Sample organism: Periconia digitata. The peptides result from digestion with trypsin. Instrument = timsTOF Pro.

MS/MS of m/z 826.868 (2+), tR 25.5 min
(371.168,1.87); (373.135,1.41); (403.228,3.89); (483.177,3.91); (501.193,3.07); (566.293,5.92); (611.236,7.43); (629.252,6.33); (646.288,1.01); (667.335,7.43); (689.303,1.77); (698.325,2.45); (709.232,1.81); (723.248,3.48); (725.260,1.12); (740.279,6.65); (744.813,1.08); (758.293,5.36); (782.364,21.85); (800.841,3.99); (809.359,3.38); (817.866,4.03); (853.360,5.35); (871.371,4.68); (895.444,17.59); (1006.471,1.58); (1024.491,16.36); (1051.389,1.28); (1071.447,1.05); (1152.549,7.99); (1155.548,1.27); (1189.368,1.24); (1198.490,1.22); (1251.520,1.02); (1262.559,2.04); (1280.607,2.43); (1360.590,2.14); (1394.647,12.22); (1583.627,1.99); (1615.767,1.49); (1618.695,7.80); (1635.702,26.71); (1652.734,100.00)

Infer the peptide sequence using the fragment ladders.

Charge 2+ and m/z 826.868 put the neutral mass of the precursor at 1651.721 Da.

y ions, from the C-terminus, starting at water plus a proton (19.018):
y(n) 403.228: +384.210 = a stretch that the mass alone does not identify
y(n) 566.293: +163.065 = Y
y(n) 667.335: +101.042 = T
y(n) 782.364: +115.029 = D
y(n) 895.444: +113.080 = L/I
y(n) 1024.491: +129.047 = E
y(n) 1152.549: +128.058 = Q
y(n) 1280.607: +128.058 = Q
y(n) 1394.647: +114.040 = N
From the final y ion to the full peptide (MH+): 258.08 = possibly E + E

b fragments, read from the N-terminus, starting with one proton (1.007):
b(n) 373.135: +372.128 = a stretch that the mass alone does not identify
b(n) 501.193: +128.058 = Q
b(n) 629.252: +128.059 = Q
b(n) 758.293: +129.041 = E
b(n) 871.371: +113.078 = L/I

The steps fix [gap 258.08]NQQELDTY[gap 384.210], where a mass stands for residues that they leave open. I and L are not distinguished.

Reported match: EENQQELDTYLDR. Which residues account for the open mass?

Gap 258.08 -> EE (258.085)
Gap 384.210 -> LDR (384.212)
Whole peptide: calculated 1651.733 Da, measured 1651.721.

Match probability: 0.99
Fragment ions: 371.168 -> internal NQQ | 373.135 -> b3 | 403.228 -> y3 | 483.177 -> b4-H2O | 501.193 -> b4 | 566.293 -> y4 | 611.236 -> b5-H2O | 629.252 -> b5 | 667.335 -> y5 | 740.279 -> b6-H2O | 758.293 -> b6 | 782.364 -> y6 | 817.866 -> precursor-H2O^2 | 853.360 -> b7-H2O | 871.371 -> b7 | 895.444 -> y7 | 1006.471 -> y8-H2O | 1024.491 -> y8 | 1152.549 -> y9 | 1280.607 -> y10 | 1394.647 -> y11 | 1652.734 -> precursor